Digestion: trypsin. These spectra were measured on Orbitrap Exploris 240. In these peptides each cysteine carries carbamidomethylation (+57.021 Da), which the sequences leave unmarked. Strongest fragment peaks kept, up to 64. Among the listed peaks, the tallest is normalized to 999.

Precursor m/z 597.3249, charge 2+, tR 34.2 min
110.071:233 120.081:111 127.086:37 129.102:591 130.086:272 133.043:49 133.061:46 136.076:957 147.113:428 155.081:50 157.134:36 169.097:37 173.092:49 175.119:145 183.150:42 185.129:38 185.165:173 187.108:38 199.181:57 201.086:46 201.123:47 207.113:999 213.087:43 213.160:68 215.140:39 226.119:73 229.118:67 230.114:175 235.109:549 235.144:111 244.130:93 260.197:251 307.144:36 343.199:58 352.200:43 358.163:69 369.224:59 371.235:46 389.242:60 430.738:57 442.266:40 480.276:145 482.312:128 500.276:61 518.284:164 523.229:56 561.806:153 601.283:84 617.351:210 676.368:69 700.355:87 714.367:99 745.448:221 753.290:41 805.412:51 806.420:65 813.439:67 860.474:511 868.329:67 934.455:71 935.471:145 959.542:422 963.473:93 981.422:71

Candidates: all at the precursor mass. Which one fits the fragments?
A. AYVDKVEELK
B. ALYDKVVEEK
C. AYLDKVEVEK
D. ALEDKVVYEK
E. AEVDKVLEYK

Choice A (AYVDKVEELK). b and y ions matched in the spectrum: 15 for A, 3 for B, 5 for C, 3 for D and 3 for E.

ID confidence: 0.99
Peak identities: y1 = 147.113; y2 = 260.197; y3 = 389.242; y4 = 518.284; y5 = 617.351; y6 = 745.448; y7 = 860.474; y7^2 = 430.738; y8 = 959.542; y8^2 = 480.276; y9^2 = 561.806; b2 = 235.109; b6 = 676.368; b7 = 805.412; b8 = 934.455; y1-H2O = 129.102; y1-NH3 = 130.086; y4-H2O = 500.276; a2 = 207.113; VE-CO internal = 201.123; VE internal = 229.118; DK internal = 244.130; VDK internal = 343.199; VEE internal = 358.163; VDKV internal = 442.266; Y immonium = 136.076